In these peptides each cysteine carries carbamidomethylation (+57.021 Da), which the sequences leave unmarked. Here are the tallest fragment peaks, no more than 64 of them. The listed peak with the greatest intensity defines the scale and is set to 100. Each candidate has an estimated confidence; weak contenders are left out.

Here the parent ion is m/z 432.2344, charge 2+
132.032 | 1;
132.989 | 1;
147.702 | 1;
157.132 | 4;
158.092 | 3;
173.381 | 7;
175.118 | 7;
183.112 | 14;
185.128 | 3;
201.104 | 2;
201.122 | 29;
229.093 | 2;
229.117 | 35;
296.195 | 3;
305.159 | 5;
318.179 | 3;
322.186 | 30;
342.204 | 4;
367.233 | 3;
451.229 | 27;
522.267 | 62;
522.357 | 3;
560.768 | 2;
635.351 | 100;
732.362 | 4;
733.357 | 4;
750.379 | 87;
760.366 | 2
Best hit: LDLAQ(deam)FR (confidence 0.99)
Elemental formula: C39H62N10O12 | Monoisotopic mass: 862.4549 Da | Precursor mass error: -0.7 ppm | Share of listed intensity explained: 91% | Cleavages seen: 6 of 6 | Residues whose order the peaks leave open: none
What each peak is:
157.132  internal LA-CO
158.092  y1-NH3
175.118  y1
185.128  internal LA
201.122  a2
229.117  b2
305.159  y2-NH3
318.179  y5++
322.186  y2
342.204  b3
451.229  y3
522.267  y4
635.351  y5
732.362  y6-H2O
733.357  y6-NH3
750.379  y6

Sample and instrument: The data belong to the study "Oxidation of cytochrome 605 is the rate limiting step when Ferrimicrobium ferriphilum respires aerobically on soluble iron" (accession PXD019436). The analysed material came from Ferrimicrobium acidiphilum DSM 19497. The sample: strain: DSM 19497; material: cells. For digestion, trypsin was used. How were the spectra acquired? On Orbitrap Fusion, using HCD.